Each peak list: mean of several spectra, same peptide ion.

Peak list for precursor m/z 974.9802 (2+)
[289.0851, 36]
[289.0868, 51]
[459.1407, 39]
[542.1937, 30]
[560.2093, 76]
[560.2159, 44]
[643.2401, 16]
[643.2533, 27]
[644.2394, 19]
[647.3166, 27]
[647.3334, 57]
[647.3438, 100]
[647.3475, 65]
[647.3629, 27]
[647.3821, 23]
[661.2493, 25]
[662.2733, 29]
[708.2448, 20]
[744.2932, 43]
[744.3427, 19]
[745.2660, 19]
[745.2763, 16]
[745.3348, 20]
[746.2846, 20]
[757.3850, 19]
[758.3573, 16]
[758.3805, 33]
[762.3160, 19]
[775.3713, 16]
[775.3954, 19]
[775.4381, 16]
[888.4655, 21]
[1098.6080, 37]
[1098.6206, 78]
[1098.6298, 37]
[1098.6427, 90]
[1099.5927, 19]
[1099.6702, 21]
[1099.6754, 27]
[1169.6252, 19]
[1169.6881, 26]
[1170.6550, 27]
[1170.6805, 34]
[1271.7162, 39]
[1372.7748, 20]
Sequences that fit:
  [Acetyl]-MDSTTTTAPLLQPSAASSK | probable
Elemental formula: C81H137N21O32S; Theoretical neutral mass: 1947.9459 Da; Order taken from the database: M1-D2, S3-T7, P9-L10, P13-K19
Annotation:
647.3334  y7
775.3954  y8
888.4655  y9
1098.6206  y11
1169.6252  y12
289.0851  b2
757.3850  y8-H2O
758.3573  y8-NH3
459.1407  b4-H2O
560.2093  b5-H2O
661.2493  b6-H2O
762.3160  b7-H2O

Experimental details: The sample is from Zea mays. Fragmented by CID.